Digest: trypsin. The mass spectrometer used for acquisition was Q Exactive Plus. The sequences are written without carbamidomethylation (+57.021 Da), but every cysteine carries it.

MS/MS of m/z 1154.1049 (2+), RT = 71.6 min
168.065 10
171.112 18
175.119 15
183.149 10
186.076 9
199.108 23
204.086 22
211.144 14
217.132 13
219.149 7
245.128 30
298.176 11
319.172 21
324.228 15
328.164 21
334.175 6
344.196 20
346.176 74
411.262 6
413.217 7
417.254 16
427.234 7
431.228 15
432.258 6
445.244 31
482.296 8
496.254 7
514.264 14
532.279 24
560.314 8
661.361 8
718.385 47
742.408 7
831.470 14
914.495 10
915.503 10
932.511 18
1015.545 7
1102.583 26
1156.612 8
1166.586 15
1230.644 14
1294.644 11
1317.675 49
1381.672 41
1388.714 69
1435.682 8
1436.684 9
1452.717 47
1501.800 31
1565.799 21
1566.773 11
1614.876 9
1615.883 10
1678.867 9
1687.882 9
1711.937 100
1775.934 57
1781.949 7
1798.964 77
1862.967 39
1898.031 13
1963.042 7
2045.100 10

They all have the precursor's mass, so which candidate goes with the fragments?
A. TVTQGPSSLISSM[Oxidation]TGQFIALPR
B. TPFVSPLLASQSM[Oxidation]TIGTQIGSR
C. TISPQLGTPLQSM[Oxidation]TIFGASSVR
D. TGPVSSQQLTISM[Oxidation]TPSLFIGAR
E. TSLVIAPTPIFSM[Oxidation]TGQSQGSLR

Option B, TPFVSPLLASQSM[Oxidation]TIGTQIGSR.

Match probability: 99%
Fragment ions: 175.119 [y1]; 319.172 [y3]; 432.258 [y4]; 560.314 [y5]; 661.361 [y6]; 718.385 [y7]; 831.470 [y8]; 932.511 [y9]; 1166.586 [y11]; 1294.644 [y12]; 1381.672 [y13]; 1452.717 [y14]; 1565.799 [y15]; 1678.867 [y16]; 1775.934 [y17]; 1862.967 [y18]; 199.108 [b2]; 346.176 [b3]; 445.244 [b4]; 532.279 [b5]; 742.408 [b7]; 245.128 [y2-NH3]; 914.495 [y9-H2O]; 915.503 [y9-NH3]; 1102.583 [y11-CH4SO]; 1230.644 [y12-CH4SO]; 1317.675 [y13-CH4SO]; 1388.714 [y14-CH4SO]; 1435.682 [y14-NH3]; 1501.800 [y15-CH4SO]; 1614.876 [y16-CH4SO]; 1711.937 [y17-CH4SO]; 1798.964 [y18-CH4SO]; 1898.031 [y19-CH4SO]; 2045.100 [y20-CH4SO]; 328.164 [b3-H2O]; 427.234 [b4-H2O]; 514.264 [b5-H2O]; 171.112 [a2]; 183.149 [PL-CO internal]; 211.144 [PL internal]; 298.176 [SPL internal]; 324.228 [PLL internal]; 334.175 [FVS internal]; 344.196 [PFV internal]; 411.262 [SPLL internal]; 431.228 [PFVS internal]; 482.296 [PLLAS internal]; 1436.684 [y14-NH3 isotope]; 1615.883 [y16-CH4SO isotope]